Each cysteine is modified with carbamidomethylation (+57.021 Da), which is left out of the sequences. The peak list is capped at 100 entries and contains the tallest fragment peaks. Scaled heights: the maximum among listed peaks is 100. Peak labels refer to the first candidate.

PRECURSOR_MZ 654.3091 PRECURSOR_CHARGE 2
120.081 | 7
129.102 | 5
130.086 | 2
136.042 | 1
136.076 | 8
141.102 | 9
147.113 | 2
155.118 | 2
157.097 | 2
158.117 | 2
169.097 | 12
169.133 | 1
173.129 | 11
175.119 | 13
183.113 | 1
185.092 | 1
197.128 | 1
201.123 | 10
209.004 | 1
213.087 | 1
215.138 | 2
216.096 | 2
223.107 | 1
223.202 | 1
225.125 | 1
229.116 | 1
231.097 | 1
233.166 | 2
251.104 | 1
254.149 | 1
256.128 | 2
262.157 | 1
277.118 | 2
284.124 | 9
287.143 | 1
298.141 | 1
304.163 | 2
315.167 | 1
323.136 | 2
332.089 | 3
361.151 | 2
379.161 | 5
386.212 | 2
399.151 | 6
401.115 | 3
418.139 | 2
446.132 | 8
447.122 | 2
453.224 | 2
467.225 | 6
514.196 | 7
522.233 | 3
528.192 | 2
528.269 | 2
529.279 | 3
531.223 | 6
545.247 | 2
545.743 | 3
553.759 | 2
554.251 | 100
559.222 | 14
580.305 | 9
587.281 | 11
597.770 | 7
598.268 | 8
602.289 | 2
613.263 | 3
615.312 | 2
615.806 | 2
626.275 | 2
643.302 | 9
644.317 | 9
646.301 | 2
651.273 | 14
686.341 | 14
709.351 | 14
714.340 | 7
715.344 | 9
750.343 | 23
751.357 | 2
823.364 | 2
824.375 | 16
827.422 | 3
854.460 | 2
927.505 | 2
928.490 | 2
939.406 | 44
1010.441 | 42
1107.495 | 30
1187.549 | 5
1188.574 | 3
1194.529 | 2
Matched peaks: 554.251 -> y9++, 939.406 -> y7, 1010.441 -> y8, 1107.495 -> y9, 824.375 -> y6, 709.351 -> y5, 175.119 -> y1, 169.097 -> internal PA, 173.129 -> a2, 201.123 -> b2, 141.102 -> internal PA-CO, 284.124 -> internal PAD, 580.305 -> y4, 136.076 -> Y immonium, 598.268 -> y10++ isotope, 597.770 -> y10++, 399.151 -> internal PADD, 467.225 -> y3, 545.743 -> y9-NH3++, 528.192 -> internal PADDE, 545.247 -> y9-H2O++, 304.163 -> y2, 1194.529 -> y10, 256.128 -> internal SPA, 157.097 -> internal SP-CO, 185.092 -> internal SP, 183.113 -> b2-H2O
Top hit: LSPADDELYQ[Deamidated]R
Est. probability: 99%
PTMs: deamidation on Q10; Theoretical neutral mass: 1306.6041 Da; Cleavages seen: 10 of 10; Residues whose order the peaks leave open: none

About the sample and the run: The sample originates from Homo sapiens. Recorded for this sample: run type: fraction series; strain: HEK293; material: cells; fraction: 05. Digested with trypsin. MS/MS fragmentation: HCD.